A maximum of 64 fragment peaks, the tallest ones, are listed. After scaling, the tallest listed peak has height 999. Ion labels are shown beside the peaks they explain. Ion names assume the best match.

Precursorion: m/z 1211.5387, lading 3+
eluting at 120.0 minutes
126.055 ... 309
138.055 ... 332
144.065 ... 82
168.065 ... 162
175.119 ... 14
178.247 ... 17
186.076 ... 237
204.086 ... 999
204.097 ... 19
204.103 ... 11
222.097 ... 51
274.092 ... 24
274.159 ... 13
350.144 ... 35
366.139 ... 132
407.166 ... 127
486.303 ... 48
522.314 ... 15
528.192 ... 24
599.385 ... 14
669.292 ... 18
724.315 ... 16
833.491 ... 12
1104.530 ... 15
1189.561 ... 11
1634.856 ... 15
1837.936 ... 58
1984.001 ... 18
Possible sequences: no peptide assigned
Precursor neutral mass: 3631.594 Da

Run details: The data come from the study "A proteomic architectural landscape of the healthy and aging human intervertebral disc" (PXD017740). The biological source of the sample is Homo sapiens. Sample conditions: material: intervertebral disc; extract: 4M guanidine hydrochloride extract, tryptic peptides; fraction: high pH reversed-phase fraction 2. Digestion was done with trypsin. The spectra come from Orbitrap Fusion Lumos, and fragmentation was by HCD.